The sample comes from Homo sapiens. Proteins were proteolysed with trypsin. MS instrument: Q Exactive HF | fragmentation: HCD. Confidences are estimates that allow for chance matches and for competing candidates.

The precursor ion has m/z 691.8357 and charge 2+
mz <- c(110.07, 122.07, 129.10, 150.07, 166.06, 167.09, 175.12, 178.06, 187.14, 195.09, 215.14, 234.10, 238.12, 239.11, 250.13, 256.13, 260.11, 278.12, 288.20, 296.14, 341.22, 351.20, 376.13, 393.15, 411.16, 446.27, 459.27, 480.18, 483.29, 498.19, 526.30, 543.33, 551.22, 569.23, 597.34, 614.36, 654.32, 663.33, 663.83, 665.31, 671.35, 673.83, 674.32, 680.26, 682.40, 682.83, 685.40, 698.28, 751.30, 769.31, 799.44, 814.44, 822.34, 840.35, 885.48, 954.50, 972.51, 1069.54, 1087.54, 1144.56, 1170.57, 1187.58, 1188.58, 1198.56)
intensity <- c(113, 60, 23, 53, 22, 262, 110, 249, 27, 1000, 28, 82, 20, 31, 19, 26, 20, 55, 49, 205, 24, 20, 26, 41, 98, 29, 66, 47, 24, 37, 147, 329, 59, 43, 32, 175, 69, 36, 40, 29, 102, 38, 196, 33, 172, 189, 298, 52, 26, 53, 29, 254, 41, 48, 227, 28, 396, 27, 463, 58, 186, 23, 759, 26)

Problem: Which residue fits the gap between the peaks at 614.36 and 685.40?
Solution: It works out to 71.04, which fits alanine (A) (residue mass 71.04).

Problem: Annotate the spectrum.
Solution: y1 +R (175.12); y2 +I (288.20); y4 +GT (446.27); y5 +P (543.33); y6 +A (614.36); y7 +A (685.40); y8 +E (814.44); y9 +A (885.48); y10 +S (972.51); y11 +D (1087.54); y12 +T (1188.58); y13^2 +H (663.33); b2 +GH (195.09); b3 +T (296.14); b4 +D (411.16); b5 +S (498.19); b6 +A (569.23); b7 +E (698.28); b8 +A (769.31); b9 +A (840.35); y5-NH3 (526.30); y6-NH3 (597.34); y10-H2O (954.50); y12-H2O (1170.57); y13-H2O^2 (654.32); b3-H2O (278.12); b4-H2O (393.15); b5-H2O (480.18); b6-H2O (551.22); b7-H2O (680.26); b8-H2O (751.30); b9-H2O (822.34); a2 (167.09); parent-H2O^2 (682.83); int TI-CO (187.14); int TI (215.14); int PGT-H2O (238.12); int HT (239.11); int PGT (256.13); imm. H (110.07); y13^2 M+1 (663.83)

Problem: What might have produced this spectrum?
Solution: GHTDSAEAAPGTIR
Confidence: confident, 99%
Runners-up: none

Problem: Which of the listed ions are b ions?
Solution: b2, b3, b4, b5, b6, b7, b8 and b9.